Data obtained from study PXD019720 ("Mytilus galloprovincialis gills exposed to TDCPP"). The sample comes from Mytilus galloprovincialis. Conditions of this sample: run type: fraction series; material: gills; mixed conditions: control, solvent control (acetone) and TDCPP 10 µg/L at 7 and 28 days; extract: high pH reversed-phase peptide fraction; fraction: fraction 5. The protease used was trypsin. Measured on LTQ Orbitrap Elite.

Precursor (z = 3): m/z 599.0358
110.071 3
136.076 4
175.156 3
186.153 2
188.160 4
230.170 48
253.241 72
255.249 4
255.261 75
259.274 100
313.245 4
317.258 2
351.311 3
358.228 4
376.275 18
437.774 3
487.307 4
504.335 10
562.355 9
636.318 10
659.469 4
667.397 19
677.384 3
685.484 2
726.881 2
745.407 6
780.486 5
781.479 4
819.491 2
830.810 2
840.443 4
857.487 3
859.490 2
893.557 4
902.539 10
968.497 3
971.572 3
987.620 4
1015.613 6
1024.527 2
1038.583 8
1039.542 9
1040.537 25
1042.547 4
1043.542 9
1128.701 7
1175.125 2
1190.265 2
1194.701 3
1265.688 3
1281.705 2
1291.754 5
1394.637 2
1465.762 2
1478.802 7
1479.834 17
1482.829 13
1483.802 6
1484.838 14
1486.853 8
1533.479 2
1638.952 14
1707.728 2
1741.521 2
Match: (tmt)-EK(tmt)GELLYQK(tmt) (prob. 0.90)
Modified residues: a TMT 6/10/11-plex tag on the N-terminus, a TMT 6/10/11-plex tag on K2 and a TMT 6/10/11-plex tag on K9
Molecular formula: C74[13C]12H142N15[15N]3O22
Calculated monoisotopic mass: 1794.0860 Da
Precursor error: -0.2 ppm
Cleavages seen: 5 of 8
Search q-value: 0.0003
Residues whose order the peaks leave open: E1-E4
Annotation:
mz,ion
230.170,intact tag
667.397,y3
376.275,y1
504.335,y2
902.539,b4
1128.701,b6
1015.613,b5
780.486,y4
1291.754,b7
136.076,immonium Y
487.307,y2-17
893.557,y5
987.620,a5